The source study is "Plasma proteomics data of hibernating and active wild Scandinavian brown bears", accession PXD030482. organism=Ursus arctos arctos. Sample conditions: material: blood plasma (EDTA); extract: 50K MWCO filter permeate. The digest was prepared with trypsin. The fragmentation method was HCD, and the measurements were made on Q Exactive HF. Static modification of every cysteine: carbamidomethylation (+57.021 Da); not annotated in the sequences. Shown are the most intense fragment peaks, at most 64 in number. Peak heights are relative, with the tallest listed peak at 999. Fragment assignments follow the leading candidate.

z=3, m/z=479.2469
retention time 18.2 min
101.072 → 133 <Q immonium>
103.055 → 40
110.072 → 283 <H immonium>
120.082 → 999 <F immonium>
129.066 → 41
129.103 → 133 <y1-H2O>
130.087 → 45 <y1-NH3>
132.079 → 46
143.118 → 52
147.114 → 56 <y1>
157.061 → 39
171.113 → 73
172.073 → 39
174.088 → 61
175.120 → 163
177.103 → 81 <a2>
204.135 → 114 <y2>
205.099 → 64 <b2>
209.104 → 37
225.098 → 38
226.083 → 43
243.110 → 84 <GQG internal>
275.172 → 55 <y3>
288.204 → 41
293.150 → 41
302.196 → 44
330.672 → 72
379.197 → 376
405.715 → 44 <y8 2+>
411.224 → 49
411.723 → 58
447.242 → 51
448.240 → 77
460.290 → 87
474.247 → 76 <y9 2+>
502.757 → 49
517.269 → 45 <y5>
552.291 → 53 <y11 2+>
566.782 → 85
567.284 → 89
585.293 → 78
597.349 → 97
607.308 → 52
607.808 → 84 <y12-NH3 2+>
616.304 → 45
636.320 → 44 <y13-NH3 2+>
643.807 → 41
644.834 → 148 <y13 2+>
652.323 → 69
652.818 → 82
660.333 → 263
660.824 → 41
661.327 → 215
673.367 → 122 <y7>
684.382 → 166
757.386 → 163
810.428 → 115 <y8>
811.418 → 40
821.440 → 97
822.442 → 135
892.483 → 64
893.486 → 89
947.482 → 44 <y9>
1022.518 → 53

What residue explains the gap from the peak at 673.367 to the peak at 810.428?
The step is 137.061; histidine (H) has residue mass 137.059 and matches it.

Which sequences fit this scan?
FGQGVHHGVNQAGK
Chance of being right: 0.99